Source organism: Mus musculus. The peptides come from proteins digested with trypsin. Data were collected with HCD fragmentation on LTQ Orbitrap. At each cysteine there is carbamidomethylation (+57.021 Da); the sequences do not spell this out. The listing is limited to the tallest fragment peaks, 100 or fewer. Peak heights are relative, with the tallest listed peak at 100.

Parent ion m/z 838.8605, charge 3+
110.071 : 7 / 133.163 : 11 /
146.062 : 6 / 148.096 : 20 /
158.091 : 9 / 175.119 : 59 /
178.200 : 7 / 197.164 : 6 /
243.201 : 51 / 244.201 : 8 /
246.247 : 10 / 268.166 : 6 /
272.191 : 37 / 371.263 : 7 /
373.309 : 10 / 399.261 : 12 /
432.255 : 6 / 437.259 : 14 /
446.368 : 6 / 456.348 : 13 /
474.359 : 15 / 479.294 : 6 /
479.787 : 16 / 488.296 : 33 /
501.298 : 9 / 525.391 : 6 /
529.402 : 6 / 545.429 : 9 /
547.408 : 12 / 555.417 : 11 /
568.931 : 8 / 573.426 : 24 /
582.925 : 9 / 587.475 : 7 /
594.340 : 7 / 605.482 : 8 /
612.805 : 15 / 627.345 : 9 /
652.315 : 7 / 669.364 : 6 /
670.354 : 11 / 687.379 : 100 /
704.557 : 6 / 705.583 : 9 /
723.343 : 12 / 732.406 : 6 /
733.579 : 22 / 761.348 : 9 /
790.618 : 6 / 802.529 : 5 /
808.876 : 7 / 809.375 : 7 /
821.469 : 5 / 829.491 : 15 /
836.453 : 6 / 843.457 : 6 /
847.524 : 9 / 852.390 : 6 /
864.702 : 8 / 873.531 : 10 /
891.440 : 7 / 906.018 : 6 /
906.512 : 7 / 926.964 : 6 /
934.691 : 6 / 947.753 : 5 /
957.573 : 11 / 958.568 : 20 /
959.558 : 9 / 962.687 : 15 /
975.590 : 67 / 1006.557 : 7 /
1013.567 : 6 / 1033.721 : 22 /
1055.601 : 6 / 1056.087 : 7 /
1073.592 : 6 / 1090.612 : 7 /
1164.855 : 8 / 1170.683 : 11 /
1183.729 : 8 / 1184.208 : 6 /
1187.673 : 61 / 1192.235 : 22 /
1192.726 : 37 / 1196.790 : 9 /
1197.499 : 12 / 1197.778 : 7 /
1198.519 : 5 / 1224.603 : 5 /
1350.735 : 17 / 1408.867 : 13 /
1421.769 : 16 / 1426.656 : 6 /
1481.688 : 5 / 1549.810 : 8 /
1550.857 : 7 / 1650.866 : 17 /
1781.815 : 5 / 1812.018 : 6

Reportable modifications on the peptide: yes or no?
Yes - a deuterated dimethyl label on the N-terminus, a deuterated dimethyl label on K2, a deuterated dimethyl label on K7 and a deuterated dimethyl label on K15.

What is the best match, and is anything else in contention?
[+32.0564]-VK[+32.0564]IVTVK[+32.0564]TQAYPDQK[+32.0564]PGTSGLR
Certainty: 90%
Close rivals: none

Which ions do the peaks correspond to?
m/z 687.38: y7
m/z 975.59: y9
m/z 1187.67: y11
m/z 175.12: y1
m/z 488.30: y9 2+
m/z 1192.24: y21 2+
m/z 958.57: y9-NH3
m/z 1350.74: y12
m/z 1650.87: y15
m/z 1421.77: y13
m/z 479.79: y9-NH3 2+
m/z 474.36: int K[+32.0564]IVT
m/z 547.41: b9 2+
m/z 670.35: y7-NH3
m/z 957.57: y9-H2O
m/z 373.31: int K[+32.0564]IV
m/z 158.09: y1-NH3
m/z 582.93: b10 2+
m/z 847.52: y8
m/z 501.30: int PDQK[+32.0564]
m/z 1183.73: y21-NH3 2+
m/z 1549.81: y14
m/z 605.48: b5
m/z 864.70: b7
m/z 1164.86: b10
m/z 906.51: y16 2+ M+1
m/z 1090.61: y10
m/z 587.48: b5-H2O
m/z 594.34: y11 2+
m/z 479.29: y9-H2O 2+
m/z 1055.60: y19 2+
m/z 704.56: b6
m/z 432.26: y4
m/z 1073.59: y10-NH3
m/z 669.36: y7-H2O
m/z 906.02: y16 2+
m/z 947.75: b8-H2O

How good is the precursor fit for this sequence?
Calculation gives m/z 838.8618, hence an error of -1.6 ppm.

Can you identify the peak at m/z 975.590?
Peak m/z 975.590 -> y9: the last 9 residues (QKPGTSGLR), charge 1+.

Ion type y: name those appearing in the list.
y1, y4, y7, y8, y9, y10, y11, y12, y13, y14, y15, y16, y19 and y21.

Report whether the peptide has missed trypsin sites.
Zero.